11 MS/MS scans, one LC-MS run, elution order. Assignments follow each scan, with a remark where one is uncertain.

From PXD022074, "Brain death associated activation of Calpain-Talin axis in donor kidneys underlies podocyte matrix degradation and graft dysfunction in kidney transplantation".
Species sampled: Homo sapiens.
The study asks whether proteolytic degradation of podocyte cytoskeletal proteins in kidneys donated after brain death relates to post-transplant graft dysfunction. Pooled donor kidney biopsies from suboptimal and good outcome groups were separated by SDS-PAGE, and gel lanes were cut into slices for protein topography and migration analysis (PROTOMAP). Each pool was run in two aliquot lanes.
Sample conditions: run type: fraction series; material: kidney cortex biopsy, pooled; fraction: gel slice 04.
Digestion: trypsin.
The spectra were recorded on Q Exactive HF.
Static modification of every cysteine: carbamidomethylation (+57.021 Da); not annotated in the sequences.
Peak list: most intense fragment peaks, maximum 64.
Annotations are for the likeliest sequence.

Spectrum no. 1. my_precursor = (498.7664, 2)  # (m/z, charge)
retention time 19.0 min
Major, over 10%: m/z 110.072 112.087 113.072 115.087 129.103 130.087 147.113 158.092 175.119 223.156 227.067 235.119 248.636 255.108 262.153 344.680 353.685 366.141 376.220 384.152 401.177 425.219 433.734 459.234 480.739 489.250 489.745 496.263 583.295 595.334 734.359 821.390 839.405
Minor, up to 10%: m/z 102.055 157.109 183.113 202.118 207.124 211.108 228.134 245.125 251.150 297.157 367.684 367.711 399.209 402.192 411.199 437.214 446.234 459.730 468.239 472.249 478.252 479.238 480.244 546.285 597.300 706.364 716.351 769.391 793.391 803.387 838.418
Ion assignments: 110.07 -> immonium H | 129.10 -> y1-H2O | 130.09 -> y1-NH3 | 147.11 -> y1 | 211.11 -> b2-NH3 | 228.13 -> b2 | 297.16 -> b3-H2O | 446.23 -> y4 | 583.30 -> y5 | 769.39 -> y7
Putative peptide: LNSVHANNK
Estimated confidence: probable

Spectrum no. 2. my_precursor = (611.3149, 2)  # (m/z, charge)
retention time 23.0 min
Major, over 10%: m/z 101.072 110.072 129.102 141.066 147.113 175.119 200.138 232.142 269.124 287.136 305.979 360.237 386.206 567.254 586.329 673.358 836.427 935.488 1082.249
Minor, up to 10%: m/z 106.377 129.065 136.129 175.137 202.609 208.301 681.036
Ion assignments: 101.07 -> immonium Q | 141.07 -> b2-H2O | 175.12 -> y1 | 232.14 -> y2 | 269.12 -> b3-H2O | 287.14 -> b3 | 360.24 -> y3 | 386.21 -> b4 | 586.33 -> y5 | 673.36 -> y6 | 836.43 -> y7 | 935.49 -> y8
Putative peptide: GTQVYSPEKGR
Estimated confidence: confident

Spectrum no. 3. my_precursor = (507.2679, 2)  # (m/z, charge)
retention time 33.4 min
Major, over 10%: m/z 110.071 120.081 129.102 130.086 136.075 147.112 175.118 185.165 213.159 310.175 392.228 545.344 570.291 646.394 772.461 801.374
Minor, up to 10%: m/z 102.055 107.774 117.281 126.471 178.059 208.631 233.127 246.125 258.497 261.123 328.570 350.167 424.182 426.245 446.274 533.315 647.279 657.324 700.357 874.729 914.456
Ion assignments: 129.10 -> y1-H2O | 130.09 -> y1-NH3 | 136.08 -> immonium Y | 147.11 -> y1 | 185.17 -> a2 | 213.16 -> b2 | 233.13 -> internal PY-CO | 261.12 -> internal PY | 310.18 -> y2 | 424.18 -> internal PYY | 570.29 -> y4 | 657.32 -> y5 | 801.37 -> y7 | 914.46 -> y8
Putative peptide: VLSGSPYYK
Estimated confidence: confident

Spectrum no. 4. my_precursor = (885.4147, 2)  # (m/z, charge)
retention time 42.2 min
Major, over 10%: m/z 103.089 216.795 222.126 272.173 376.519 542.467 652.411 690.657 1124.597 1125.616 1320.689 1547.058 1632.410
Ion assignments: 272.17 -> y2 | 652.41 -> y6 | 1124.60 -> y11
Putative peptide: SYTM(ox)M(ox)GTADQPGLIPR
Estimated confidence: possible

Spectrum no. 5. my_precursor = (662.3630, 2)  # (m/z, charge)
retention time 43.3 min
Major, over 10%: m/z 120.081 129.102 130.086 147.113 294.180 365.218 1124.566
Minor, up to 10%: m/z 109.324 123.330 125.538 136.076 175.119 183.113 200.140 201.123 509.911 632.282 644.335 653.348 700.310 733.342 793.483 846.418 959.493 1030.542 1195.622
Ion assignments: 120.08 -> immonium F | 129.10 -> y1-H2O | 130.09 -> y1-NH3 | 147.11 -> y1 | 183.11 -> b2-NH3 | 200.14 -> b2 | 294.18 -> y2 | 365.22 -> y3 | 632.28 -> b6 | 653.35 -> prec-H2O^2 | 733.34 -> b7 | 793.48 -> y7 | 846.42 -> b8 | 959.49 -> b9 | 1030.54 -> b10 | 1124.57 -> y10 | 1195.62 -> y11
Putative peptide: KATDDTTLLAFK
Estimated confidence: confident

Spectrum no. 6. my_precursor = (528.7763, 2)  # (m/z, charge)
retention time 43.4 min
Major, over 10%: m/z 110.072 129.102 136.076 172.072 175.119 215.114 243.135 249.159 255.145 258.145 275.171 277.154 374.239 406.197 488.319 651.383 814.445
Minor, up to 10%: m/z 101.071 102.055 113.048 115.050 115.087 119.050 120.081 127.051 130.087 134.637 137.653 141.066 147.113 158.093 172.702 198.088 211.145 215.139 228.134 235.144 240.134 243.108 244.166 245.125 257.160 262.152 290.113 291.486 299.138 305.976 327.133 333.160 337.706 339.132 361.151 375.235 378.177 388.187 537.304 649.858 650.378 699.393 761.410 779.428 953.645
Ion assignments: 115.05 -> b2 | 136.08 -> immonium Y | 158.09 -> y1-NH3 | 172.07 -> b3 | 175.12 -> y1 | 215.11 -> a4 | 243.11 -> b4 | 245.13 -> y2-NH3 | 249.16 -> internal YL-CO | 262.15 -> y2 | 277.15 -> internal YL | 299.14 -> internal YY-CO | 327.13 -> internal YY | 375.24 -> y3 | 488.32 -> y4 | 651.38 -> y5 | 814.45 -> y6
Putative peptide: GGGAYYLISR
Estimated confidence: confident

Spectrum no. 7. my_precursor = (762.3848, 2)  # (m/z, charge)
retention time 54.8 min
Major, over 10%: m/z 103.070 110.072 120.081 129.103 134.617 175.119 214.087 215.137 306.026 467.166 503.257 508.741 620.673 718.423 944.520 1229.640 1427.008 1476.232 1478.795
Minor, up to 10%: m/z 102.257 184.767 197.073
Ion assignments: 120.08 -> immonium F | 175.12 -> y1 | 718.42 -> y6 | 944.52 -> y8 | 1229.64 -> y11
Putative peptide: FM(ox)GDLPEPVLYAR
Estimated confidence: probable

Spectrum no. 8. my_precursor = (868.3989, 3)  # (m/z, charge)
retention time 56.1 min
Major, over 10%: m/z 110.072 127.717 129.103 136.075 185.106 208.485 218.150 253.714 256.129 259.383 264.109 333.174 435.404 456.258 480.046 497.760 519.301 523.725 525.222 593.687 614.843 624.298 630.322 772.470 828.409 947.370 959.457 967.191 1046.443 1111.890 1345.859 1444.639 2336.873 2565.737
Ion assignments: 110.07 -> immonium H | 129.10 -> y1-H2O | 136.08 -> immonium Y | 218.15 -> y2 | 333.17 -> y3 | 523.73 -> b8^2 | 525.22 -> b4 | 828.41 -> y7 | 947.37 -> b7 | 959.46 -> y8 | 1046.44 -> b8 | 1444.64 -> y12
Putative peptide: SWHNVYCVINNQEMGFYKDAK
Estimated confidence: probable

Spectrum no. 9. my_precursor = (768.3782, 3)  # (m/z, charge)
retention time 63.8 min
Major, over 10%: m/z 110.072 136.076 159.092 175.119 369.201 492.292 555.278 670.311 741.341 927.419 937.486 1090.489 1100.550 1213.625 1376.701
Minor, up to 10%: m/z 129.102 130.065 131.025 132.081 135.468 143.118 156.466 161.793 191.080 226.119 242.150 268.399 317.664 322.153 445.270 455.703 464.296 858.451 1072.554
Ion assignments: 110.07 -> immonium H | 136.08 -> immonium Y | 143.12 -> a2 | 159.09 -> immonium W | 175.12 -> y1 | 226.12 -> internal PQ | 242.15 -> b3 | 369.20 -> y3 | 455.70 -> y7-NH3^2 | 464.30 -> a5 | 492.29 -> b5 | 555.28 -> y4 | 670.31 -> y5 | 741.34 -> y6 | 927.42 -> y7 | 937.49 -> b9 | 1072.55 -> a10 | 1090.49 -> y8 | 1100.55 -> b10 | 1213.63 -> b11 | 1376.70 -> b12
Putative peptide: GLALHPQYGYLYWADWGHR
Estimated confidence: confident

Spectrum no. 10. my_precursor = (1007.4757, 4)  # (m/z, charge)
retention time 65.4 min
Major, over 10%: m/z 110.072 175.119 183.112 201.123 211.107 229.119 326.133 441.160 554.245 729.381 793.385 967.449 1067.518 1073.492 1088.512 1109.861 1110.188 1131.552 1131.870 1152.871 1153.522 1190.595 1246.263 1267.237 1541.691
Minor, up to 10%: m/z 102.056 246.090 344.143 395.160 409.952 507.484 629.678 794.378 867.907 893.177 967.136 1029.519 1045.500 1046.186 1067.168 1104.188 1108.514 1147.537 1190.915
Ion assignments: 102.06 -> a1 | 110.07 -> immonium H | 175.12 -> y1 | 201.12 -> a2 | 211.11 -> b2-H2O | 229.12 -> b2 | 326.13 -> b3-H2O | 344.14 -> b3 | 441.16 -> b4-H2O | 554.25 -> b5-H2O | 793.39 -> y6 | 867.91 -> y14^2 | 967.14 -> y25^3 | 1029.52 -> y8 | 1073.49 -> b19-H2O^2 | 1108.51 -> y19^2
Putative peptide: EVDDLEQWIAEREVVAGSHELGQDYEHVTM(ox)LQER
Estimated confidence: possible

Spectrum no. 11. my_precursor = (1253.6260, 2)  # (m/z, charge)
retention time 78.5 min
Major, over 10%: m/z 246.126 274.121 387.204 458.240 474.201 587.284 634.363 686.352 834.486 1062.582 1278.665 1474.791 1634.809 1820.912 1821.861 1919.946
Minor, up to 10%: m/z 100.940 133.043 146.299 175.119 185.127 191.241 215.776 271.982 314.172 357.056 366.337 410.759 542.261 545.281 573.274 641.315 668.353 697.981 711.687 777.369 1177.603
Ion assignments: 133.04 -> a1 | 175.12 -> y1 | 185.13 -> internal IA | 246.13 -> a2 | 274.12 -> b2 | 314.17 -> internal IAE | 387.20 -> b3 | 458.24 -> b4 | 587.28 -> b5 | 634.36 -> y5 | 641.32 -> internal PVTDLD | 668.35 -> b6-H2O | 686.35 -> b6 | 834.49 -> y7 | 1062.58 -> y9 | 1177.60 -> y10 | 1278.67 -> y11 | 1474.79 -> y13 | 1634.81 -> y14 | 1820.91 -> y15 | 1919.95 -> y16
Putative peptide: CLIAEVWCPVTDLDSIQFALR
Estimated confidence: confident